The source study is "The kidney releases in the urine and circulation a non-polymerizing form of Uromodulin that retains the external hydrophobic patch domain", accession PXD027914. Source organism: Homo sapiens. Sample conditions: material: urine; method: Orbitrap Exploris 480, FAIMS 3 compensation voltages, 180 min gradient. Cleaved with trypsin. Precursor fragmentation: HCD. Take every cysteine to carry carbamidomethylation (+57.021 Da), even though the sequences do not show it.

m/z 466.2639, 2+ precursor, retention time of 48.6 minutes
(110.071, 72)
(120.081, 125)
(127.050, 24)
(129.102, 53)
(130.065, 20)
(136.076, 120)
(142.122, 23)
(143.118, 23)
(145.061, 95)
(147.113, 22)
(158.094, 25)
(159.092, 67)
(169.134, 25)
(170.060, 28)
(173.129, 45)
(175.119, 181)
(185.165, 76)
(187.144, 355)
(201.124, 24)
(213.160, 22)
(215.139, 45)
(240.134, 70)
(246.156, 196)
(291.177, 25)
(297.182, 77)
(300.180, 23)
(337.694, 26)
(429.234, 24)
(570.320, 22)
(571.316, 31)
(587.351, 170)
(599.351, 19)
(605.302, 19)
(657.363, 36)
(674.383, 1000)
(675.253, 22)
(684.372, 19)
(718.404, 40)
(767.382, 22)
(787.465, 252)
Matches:
* EKIEREK (60%)
Observed mass: 930.513 Da
Annotated peaks: 674.38 y5, 240.13 b2-H2O, 129.10 y1-H2O, 657.36 y5-NH3, 337.69 y5^2, 147.11 y1